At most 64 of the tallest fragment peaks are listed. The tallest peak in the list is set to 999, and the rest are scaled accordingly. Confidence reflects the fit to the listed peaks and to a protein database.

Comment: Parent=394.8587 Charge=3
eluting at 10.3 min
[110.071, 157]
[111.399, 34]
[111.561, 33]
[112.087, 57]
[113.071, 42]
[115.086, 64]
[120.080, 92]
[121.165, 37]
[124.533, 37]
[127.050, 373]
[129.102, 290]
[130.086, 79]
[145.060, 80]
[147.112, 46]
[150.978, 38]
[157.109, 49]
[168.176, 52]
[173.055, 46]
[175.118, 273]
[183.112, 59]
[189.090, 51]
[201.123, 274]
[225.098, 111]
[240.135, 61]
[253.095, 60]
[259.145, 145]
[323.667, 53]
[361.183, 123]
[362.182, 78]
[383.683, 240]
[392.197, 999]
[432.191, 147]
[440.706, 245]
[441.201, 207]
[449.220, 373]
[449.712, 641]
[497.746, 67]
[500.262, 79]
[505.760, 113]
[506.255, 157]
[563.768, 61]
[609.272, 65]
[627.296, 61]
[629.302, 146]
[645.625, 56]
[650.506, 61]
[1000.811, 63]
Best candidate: GDINHERGER (prob. 0.99)
Mods: none
Formula: C46H75N19O18
Theoretical neutral mass: 1181.5537 Da
Error: +0.4 ppm
Explained intensity: 48%
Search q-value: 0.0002
Species: Mus musculus
Measured neutral mass: 1181.554 Da
Order not fixed by the main ion series: G1-D2, G8-E9
Ions assigned:
175.118 y1
361.183 y3
259.145 y4^2+
323.667 y5^2+
392.197 y6^2+
449.220 y7^2+
505.760 y8^2+
173.055 b2
157.109 y1-H2O
500.262 y4-NH3
629.302 y5-NH3
383.683 y6-NH3^2+
440.706 y7-NH3^2+
145.060 a2
110.071 imm(H)
112.087 imm(R-NH3)

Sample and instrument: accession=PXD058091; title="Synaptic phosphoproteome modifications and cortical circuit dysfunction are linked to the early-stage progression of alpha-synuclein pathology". organism=Mus musculus. Experimental condition: strain: C57; material: sensorimotor cortex homogenate; treatment: monomeric alpha-synuclein (control); time: 3 months post-injection; extract: phosphopeptide enrichment (PolyMAC). The peptides result from digestion with trypsin. Instrument: Orbitrap Fusion Lumos, HCD.